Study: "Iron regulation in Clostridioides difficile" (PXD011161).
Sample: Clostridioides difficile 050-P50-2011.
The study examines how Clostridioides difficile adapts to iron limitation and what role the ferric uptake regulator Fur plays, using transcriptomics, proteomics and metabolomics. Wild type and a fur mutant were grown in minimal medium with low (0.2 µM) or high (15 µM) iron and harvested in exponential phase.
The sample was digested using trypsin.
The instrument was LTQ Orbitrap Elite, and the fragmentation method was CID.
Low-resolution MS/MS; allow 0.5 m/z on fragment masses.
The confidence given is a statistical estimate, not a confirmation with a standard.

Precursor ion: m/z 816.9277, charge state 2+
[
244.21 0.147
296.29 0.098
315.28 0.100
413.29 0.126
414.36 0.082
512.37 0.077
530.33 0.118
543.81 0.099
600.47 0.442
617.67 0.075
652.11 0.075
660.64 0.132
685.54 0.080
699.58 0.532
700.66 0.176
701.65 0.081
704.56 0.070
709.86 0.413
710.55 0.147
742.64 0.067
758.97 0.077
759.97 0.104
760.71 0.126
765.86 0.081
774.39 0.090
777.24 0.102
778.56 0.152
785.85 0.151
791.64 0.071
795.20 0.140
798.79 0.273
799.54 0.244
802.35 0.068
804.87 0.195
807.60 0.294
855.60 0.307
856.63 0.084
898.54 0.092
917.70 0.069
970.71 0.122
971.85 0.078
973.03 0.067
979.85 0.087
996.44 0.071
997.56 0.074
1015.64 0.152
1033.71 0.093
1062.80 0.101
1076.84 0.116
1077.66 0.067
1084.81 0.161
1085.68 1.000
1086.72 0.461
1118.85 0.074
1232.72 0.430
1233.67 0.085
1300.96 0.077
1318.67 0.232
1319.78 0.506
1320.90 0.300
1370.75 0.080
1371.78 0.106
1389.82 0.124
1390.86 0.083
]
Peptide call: ITVSFN(+0.98)DGVVGEVAPK
Est. probability: 0.98
Modified residues: deamidation on N6
Theoretical neutral mass: 1631.8407 Da
Matched intensity: 63%
Bond coverage: 12 of 15
Source protein: Precursor of the S-layer proteins (slpA, Q183M8)
Protein positions: 58-73
Taxon: Clostridioides difficile
Ion assignments:
244.21,y2
296.29,b3-H2O
315.28,y3
414.36,y4
530.33,b5-H2O
600.47,y6
660.64,y13^2
699.58,y7
700.66,y7 13C
709.86,y14^2
760.71,y15^2
778.56,b7
855.60,y9
856.63,y9 13C
970.71,y10
971.85,y10 13C
1015.64,b10-H2O
1033.71,b10
1085.68,y11
1086.72,y11 13C
1232.72,y12
1233.67,y12 13C
1318.67,b13
1319.78,y13
1320.90,y13 13C
1371.78,b14-H2O
1389.82,b14
1390.86,b14 13C